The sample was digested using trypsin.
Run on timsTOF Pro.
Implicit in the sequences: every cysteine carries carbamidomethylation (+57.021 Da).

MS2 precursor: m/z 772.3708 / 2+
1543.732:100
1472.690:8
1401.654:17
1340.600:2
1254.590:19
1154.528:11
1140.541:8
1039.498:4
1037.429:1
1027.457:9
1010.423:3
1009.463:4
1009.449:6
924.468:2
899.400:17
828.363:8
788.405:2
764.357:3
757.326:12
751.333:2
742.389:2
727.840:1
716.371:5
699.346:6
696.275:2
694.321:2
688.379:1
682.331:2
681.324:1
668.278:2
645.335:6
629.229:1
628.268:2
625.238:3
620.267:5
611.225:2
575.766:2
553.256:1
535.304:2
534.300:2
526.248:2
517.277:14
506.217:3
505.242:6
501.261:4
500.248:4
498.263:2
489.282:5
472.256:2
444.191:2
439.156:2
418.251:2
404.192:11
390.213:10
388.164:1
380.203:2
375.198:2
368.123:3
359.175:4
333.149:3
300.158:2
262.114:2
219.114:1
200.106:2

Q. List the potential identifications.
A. {"AAFNLQAAHDDWGK": 0.99}

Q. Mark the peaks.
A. [(390.213, "y3"), (505.242, "y4"), (620.267, "y5"), (757.326, "y6"), (828.363, "y7"), (899.400, "y8"), (1027.457, "y9"), (1140.541, "y10"), (1254.590, "y11"), (1401.654, "y12"), (1472.690, "y13"), (404.192, "b4"), (517.277, "b5"), (645.335, "b6"), (716.371, "b7"), (924.468, "b9"), (1039.498, "b10"), (1154.528, "b11"), (1340.600, "b12"), (1009.449, "y9-H2O"), (1010.423, "y9-NH3"), (727.840, "y13-H2O(2+)"), (500.248, "b5-NH3"), (699.346, "b7-NH3"), (489.282, "a5"), (688.379, "a7"), (1543.732, "parent"), (219.114, "internal AF"), (368.123, "internal HDD"), (439.156, "internal AHDD")]

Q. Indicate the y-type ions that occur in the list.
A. y3, y4, y5, y6, y7, y8, y9, y10, y11, y12 and y13.

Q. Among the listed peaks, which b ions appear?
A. b4, b5, b6, b7, b9, b10, b11 and b12.

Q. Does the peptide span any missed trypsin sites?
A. Zero missed sites.